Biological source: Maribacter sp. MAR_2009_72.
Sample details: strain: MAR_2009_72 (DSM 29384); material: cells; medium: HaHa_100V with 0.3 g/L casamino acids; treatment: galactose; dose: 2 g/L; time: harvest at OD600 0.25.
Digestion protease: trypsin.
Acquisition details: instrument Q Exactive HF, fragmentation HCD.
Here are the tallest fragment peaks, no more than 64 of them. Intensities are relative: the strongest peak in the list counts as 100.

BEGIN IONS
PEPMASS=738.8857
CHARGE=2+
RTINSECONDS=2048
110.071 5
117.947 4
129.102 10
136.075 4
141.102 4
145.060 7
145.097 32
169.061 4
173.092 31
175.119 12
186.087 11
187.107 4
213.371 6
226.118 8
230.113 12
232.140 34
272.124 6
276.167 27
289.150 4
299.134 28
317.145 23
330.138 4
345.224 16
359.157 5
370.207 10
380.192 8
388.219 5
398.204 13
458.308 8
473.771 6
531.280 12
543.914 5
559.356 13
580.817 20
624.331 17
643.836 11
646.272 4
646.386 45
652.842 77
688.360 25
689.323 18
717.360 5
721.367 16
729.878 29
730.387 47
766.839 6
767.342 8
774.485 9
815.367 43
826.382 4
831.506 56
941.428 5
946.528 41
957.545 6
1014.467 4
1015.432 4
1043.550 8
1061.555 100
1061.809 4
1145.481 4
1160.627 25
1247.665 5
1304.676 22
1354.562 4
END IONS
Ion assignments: {"175.119": "y1 +R", "232.140": "y2 +G", "345.224": "y3 +I", "458.308": "y4 +L", "559.356": "y5 +T", "646.386": "y6 +S", "774.485": "y7 +K", "831.506": "y8 +G", "946.528": "y9 +D", "473.771": "y9^2", "1061.555": "y10 +D", "531.280": "y10^2", "1160.627": "y11 +V", "580.817": "y11^2", "1247.665": "y12 +S", "624.331": "y12^2", "1304.676": "y13 +G", "652.842": "y13^2", "688.360": "y14^2 +A", "173.092": "b2 +TA", "230.113": "b3 +G", "317.145": "b4 +S", "646.272": "b7 +VDD", "1043.550": "y10-H2O", "643.836": "y13-H2O^2", "299.134": "b4-H2O", "398.204": "b5-H2O", "145.097": "a2", "289.150": "a4", "729.878": "prec-H2O^2", "145.060": "internal GS", "187.107": "internal SV", "359.157": "internal GSVD", "730.387": "prec-H2O^2+i"}
Proposed peptide: TAGSVDDGKSTLIGR
Probability: 0.99
Modifications: none; Calculated mass: 1475.7580 Da; Precursor error: -0.8 ppm; Share of listed intensity explained: 76%; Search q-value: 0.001; Observed mass: 1475.757 Da; Peptide ends: one end was not made by the enzyme